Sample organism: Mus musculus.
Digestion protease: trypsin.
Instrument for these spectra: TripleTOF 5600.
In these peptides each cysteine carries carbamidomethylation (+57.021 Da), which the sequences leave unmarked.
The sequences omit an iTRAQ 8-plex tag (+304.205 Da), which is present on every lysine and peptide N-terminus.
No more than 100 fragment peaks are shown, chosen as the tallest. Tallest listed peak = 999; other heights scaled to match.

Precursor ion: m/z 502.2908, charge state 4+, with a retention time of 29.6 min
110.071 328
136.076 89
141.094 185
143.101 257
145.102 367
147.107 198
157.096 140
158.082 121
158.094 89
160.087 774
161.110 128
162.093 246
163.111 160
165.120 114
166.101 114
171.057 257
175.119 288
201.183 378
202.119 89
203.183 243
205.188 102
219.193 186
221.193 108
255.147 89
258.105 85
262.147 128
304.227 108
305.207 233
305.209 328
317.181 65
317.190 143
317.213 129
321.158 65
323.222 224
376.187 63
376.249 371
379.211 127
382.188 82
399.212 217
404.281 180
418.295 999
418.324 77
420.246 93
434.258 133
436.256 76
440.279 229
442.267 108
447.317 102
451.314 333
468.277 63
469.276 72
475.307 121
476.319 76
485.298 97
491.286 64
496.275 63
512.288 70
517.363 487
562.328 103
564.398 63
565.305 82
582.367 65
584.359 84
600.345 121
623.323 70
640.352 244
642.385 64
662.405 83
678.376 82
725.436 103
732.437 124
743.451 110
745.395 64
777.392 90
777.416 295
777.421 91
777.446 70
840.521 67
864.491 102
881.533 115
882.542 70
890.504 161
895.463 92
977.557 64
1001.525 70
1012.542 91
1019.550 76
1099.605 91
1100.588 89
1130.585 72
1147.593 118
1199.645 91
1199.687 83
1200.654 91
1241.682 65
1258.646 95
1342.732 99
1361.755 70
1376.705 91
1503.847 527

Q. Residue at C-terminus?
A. Residue: arginine (R).

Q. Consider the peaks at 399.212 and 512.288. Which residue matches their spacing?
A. Here the gap is 113.076, a match for leucine or isoleucine (L/I) with its residue mass of 113.084.

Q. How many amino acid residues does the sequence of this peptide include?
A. It contains 14 residues.

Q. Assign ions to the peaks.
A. b1 = 418.30; b2 = 517.36; Imm-H = 110.07; y6 = 777.42; y1 = 175.12; y5 = 640.35; y3 = 399.21; y7 = 890.50; y2 = 262.15; y9 = 1147.59; internal VLTQ = 442.27; b12-NH3^2 = 864.49; y10-NH3 = 1258.65; y11 = 1376.71; y1-NH3 = 158.09; y3-NH3 = 382.19; y9-H2O^2 = 565.31; y9-NH3 = 1130.59; y8-NH3 = 1001.53; y4 = 512.29; y5-NH3 = 623.32; y12^2 = 745.40

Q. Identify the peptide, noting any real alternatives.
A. LVLTQEQLHQLHSR [very strong, 99%]

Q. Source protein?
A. Dynactin subunit 1 (Dctn1, O08788), residues 1265 to 1278.